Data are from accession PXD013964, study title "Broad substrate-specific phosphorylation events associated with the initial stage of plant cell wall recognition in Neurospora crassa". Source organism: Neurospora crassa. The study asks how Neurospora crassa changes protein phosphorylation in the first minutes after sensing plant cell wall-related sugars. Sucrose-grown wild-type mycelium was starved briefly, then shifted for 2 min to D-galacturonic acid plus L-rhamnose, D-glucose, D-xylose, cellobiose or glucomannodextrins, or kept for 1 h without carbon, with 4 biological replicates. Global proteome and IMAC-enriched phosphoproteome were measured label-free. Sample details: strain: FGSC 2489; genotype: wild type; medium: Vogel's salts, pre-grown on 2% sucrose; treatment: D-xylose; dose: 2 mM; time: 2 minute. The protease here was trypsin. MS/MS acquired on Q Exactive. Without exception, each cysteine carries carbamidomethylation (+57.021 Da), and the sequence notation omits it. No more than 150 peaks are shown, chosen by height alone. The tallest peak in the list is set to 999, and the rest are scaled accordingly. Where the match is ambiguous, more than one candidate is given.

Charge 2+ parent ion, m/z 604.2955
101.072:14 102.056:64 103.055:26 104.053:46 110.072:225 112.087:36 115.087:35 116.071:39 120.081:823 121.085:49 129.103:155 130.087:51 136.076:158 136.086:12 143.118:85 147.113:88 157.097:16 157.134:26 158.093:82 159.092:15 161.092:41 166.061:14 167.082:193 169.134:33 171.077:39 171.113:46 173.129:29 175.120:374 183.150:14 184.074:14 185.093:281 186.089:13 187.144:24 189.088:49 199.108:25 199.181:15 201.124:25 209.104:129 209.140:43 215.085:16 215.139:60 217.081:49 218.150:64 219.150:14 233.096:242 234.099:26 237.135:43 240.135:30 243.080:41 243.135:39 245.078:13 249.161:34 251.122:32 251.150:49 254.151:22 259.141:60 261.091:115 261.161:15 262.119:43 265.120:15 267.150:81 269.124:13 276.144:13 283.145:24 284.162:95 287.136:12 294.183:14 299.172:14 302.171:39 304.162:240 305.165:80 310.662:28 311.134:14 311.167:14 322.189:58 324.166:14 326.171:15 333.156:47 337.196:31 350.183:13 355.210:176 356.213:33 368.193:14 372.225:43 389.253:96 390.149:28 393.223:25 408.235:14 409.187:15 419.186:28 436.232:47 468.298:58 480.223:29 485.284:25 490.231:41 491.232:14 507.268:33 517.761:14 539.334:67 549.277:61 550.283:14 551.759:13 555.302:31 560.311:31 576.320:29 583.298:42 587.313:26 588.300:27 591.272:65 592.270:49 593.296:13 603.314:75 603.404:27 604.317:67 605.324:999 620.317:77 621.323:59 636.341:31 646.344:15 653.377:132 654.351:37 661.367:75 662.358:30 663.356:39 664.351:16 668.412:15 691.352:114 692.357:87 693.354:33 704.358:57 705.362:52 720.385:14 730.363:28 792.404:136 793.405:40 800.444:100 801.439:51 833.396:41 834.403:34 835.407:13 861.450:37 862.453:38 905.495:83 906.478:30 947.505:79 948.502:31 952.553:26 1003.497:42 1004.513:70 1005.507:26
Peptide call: EMFFNALHAK
Reliability: probable, 90%
Other contenders: none in contention
Formula: C56H82N14O14S
Explained intensity: 31%
Bonds covered: 8 of 9
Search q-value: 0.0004
Protein: Oxysterol-binding protein (NCU03258, Q7RW03)
Position in protein: 295-304
Stretches of unproven order: E1-M2
Peak identities:
147.11,y(1)
218.15,y(2)
355.21,y(3)
468.30,y(4)
539.33,y(5)
653.38,y(6)
800.44,y(7)
947.51,y(8)
261.09,b(2)
129.10,y(1)-H2O
130.09,y(1)-NH3
201.12,y(2)-NH3
636.34,y(6)-NH3
243.08,b(2)-H2O
390.15,b(3)-H2O
102.06,a(1)
233.10,a(2)
299.17,int(NAL)
322.19,int(ALH)
333.16,int(FNA)
393.22,int(ALHA)
409.19,int(FFN)
436.23,int(NALH)
480.22,int(FFNA)
104.05,imm(M)
110.07,imm(H)
120.08,imm(F)
121.09,imm(F)+i
234.10,a(2)+i
356.21,y(3)+i
948.50,y(8)+i